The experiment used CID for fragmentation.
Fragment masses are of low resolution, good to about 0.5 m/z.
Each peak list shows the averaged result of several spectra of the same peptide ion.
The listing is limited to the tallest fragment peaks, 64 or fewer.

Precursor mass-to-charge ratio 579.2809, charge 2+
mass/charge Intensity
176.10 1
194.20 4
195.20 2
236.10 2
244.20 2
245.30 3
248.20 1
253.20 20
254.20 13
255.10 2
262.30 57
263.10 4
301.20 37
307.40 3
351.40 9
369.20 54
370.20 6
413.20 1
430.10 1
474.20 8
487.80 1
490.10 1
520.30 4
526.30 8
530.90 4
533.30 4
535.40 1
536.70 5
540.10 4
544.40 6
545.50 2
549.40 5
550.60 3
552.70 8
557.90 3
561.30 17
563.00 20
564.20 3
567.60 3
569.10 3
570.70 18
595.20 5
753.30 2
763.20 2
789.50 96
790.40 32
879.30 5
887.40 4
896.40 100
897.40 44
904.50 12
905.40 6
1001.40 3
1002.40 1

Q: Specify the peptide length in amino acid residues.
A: Number of residues: 10.

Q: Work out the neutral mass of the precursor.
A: Computed: 1156.547 Da. Method: (m/z − 1.00728) × 2.

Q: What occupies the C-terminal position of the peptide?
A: R = arginine.

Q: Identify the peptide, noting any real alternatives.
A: RPDPESVDSR
P(correct): 99%
Close rivals: nothing close

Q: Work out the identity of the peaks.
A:
262.30 → y2
563.00 → y5
789.50 → y7
904.50 → y8
1001.40 → y9
369.20 → b3
595.20 → b5
896.40 → b8
244.20 → y2-18
887.40 → y8-17
236.10 → b2-18
351.40 → b3-18
879.30 → b8-17
370.20 → b3 isotope
790.40 → y7 isotope
897.40 → b8 isotope
905.40 → y8 isotope
1002.40 → y9 isotope

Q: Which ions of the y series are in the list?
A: y2, y5, y7, y8 and y9.

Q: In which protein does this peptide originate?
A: Intermembrane lipid transfer protein vps1302 (vps1302, O42926), residues 2326 to 2335.